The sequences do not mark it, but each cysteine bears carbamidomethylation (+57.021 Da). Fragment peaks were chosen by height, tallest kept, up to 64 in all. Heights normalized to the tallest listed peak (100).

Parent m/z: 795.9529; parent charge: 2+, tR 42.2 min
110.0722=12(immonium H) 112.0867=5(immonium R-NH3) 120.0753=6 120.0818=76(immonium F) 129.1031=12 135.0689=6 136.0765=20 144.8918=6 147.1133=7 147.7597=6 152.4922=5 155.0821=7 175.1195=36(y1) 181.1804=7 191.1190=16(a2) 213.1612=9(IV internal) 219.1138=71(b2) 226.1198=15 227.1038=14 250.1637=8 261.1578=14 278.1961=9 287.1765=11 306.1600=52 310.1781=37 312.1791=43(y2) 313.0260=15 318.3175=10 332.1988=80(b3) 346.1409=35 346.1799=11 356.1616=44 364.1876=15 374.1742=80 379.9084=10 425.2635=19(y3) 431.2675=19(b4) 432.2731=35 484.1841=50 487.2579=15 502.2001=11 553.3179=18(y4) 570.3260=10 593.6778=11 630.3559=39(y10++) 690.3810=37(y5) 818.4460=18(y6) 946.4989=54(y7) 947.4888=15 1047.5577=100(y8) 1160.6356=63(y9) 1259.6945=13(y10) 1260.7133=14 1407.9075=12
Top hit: FAIVITQQHQIHR
Estimated confidence: very high, 99%
Could also be: none
Modified residues: none | Elemental formula: C72H115N23O18 | Theoretical neutral mass: 1589.8790 Da | Error: +7.7 ppm | Intensity explained: 54% | Protein match: Nuclear receptor coactivator 5 (NCOA5, Q9HCD5) | Location: 252-264 | Protein's organism: Homo sapiens | Stretches of unproven order: F1-A2

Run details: This sample is of Homo sapiens origin. Note that fragmentation was by HCD.